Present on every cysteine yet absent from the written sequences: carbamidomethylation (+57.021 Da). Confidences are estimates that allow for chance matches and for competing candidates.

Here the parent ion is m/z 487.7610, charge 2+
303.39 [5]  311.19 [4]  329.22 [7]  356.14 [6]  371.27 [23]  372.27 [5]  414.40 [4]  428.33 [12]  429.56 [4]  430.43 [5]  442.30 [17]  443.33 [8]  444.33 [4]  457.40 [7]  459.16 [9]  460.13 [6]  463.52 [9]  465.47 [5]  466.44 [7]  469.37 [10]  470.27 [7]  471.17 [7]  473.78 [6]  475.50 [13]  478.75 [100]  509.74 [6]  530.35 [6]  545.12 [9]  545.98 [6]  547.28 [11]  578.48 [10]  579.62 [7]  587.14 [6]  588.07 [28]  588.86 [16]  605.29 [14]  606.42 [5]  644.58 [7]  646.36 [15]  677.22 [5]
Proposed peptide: no reliable match

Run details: Derived from Bacillus subtilis subsp. subtilis str. 168. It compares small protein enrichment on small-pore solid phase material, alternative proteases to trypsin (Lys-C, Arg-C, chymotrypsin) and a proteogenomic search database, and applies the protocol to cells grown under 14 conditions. Experimental condition: strain: 168 trp+; material: cells; extract: Lys-C digest; method: LTQ Orbitrap Elite, CID. Enzymatic digestion was performed using trypsin. Precursor fragmentation: CID. Low-resolution MS/MS; allow 0.5 m/z on fragment masses.